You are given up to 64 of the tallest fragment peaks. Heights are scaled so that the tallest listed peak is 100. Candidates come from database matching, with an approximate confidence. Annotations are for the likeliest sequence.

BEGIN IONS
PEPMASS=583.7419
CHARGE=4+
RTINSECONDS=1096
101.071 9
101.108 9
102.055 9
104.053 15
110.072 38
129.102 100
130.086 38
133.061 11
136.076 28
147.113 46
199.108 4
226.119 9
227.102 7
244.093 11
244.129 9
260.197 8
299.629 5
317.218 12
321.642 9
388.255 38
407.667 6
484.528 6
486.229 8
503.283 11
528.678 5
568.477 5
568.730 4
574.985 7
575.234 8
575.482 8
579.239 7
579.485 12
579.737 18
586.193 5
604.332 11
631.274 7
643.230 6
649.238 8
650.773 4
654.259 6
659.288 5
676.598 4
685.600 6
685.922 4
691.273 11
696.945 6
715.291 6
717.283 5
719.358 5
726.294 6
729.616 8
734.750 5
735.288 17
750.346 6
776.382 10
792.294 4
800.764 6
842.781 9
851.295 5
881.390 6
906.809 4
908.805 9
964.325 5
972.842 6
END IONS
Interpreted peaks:
101.071: Q immonium
101.108: a1
104.053: M immonium
110.072: H immonium
129.102: y1-H2O
130.086: y1-NH3
136.076: Y immonium
147.113: y1
226.119: b2-H2O
227.102: b2-NH3
244.093: internal DQ
244.129: b2
260.197: y2
317.218: y3
388.255: y4
484.528: y13 3+
486.229: b5
503.283: y5
579.239: p-H2O 4+
579.485: p-NH3 4+
579.737: p-NH3 4+ M+1
604.332: y6
631.274: b11 2+
654.259: y18 3+
696.945: y19 3+
717.283: y13-H2O 2+
719.358: y7
726.294: y13 2+
735.288: y20 3+
750.346: b7
776.382: y8
881.390: b8
972.842: b17 2+
Likeliest peptide: KDQGGYTMHQDQEGDTDAGLK plus a calcium ion in place of two protons (+37.947 Da), site not determined
Match confidence: 0.90
Protein match: Microtubule-associated protein tau (MAPT, P10636)

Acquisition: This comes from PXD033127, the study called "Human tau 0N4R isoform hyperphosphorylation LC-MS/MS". The sample analysed here came from Homo sapiens. Recorded for this sample: material: recombinant tau 0N4R protein; genotype: wild type tau; treatment: PKA then GSK-3beta phosphorylation. Digestion enzyme: trypsin. Spectra were acquired on Q Exactive.